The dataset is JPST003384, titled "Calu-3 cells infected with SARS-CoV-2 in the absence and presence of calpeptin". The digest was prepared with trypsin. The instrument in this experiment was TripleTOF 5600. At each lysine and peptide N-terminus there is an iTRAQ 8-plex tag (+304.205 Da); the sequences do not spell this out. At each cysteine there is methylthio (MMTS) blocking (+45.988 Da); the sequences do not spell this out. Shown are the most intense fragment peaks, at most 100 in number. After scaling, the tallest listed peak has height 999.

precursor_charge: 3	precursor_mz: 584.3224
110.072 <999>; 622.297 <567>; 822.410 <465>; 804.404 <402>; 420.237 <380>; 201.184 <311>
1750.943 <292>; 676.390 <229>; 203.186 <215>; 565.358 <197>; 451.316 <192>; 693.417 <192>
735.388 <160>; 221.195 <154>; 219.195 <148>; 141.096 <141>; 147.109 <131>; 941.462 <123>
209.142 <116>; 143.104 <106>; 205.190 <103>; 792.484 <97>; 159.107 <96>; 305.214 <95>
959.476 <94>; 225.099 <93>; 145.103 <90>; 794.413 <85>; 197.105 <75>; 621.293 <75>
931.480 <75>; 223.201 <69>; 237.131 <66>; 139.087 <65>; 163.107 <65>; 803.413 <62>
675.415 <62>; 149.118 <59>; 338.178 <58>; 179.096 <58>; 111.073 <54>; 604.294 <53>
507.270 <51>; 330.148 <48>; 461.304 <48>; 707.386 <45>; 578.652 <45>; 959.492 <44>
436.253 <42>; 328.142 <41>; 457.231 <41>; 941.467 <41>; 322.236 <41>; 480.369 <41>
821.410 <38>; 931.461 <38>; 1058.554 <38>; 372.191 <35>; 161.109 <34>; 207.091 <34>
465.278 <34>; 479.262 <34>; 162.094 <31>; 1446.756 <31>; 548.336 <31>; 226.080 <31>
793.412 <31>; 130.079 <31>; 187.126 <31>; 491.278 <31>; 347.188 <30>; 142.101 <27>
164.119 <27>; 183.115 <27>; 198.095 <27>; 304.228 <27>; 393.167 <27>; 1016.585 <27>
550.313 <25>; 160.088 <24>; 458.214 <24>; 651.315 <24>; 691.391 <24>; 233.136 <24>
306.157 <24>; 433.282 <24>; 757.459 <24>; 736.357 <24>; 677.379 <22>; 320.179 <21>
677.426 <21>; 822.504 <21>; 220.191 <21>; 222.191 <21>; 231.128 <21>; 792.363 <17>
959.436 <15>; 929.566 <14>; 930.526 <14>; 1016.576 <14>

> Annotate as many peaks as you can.
y1 451.316; y2 565.358; y3 693.417; y4 792.484; y5++ 465.278; y6 1016.576; b1 420.237; b2 507.270; b3 622.297; b4 735.388; b5 822.410; b6 959.476; b7 1058.554; y2-NH3 548.336; y3-NH3 676.390; b3-H2O 604.294; b5-H2O 804.404; b6-H2O 941.462; a4 707.386; a5 794.413; a6 931.480; precursor-NH3+++ 578.652; precursor 1750.943; SH internal 225.099; Imm-H 110.072; intact tag 305.214

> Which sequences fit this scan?
DSDLSHVQNK [99%]

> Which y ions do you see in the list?
y1, y2, y3, y4, y5 and y6.

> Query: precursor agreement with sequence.
A theoretical m/z of 584.3230 puts the error at -1.0 ppm.

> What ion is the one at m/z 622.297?
At m/z 622.297 the ion is b3, which denotes the first 3 residues (DSD), charge 1+.